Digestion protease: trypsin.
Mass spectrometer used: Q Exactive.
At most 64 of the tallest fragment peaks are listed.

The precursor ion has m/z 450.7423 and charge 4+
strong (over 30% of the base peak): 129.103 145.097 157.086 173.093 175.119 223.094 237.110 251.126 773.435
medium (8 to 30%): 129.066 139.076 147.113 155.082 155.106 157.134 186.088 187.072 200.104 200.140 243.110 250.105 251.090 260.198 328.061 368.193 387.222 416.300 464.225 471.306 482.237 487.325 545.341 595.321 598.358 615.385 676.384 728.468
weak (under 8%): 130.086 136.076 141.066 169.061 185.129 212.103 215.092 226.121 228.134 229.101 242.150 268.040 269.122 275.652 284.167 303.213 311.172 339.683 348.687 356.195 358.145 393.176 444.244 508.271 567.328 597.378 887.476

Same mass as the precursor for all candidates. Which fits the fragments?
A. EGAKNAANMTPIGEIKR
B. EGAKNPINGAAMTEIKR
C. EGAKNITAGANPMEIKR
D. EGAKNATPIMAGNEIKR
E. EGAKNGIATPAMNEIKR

C, peptide EGAKNITAGANPMEIKR. In terms of matched b and y ions, the counts are 5 for A, 5 for B, 11 for C, 5 for D and 5 for E.

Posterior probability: 99%
What each peak is: 175.119 is y1, 303.213 is y2, 416.300 is y3, 545.341 is y4, 676.384 is y5, 773.435 is y6, 387.222 is y6^2+, 887.476 is y7, 444.244 is y7^2+, 508.271 is y9^2+, 187.072 is b2, 200.140 is y3-NH3^2+, 169.061 is b2-H2O, 368.193 is b4-H2O, 482.237 is b5-H2O, 595.321 is b6-H2O, 348.687 is b7-H2O^2+, 200.104 is internal AGA, 243.110 is internal GAN, 358.145 is internal PME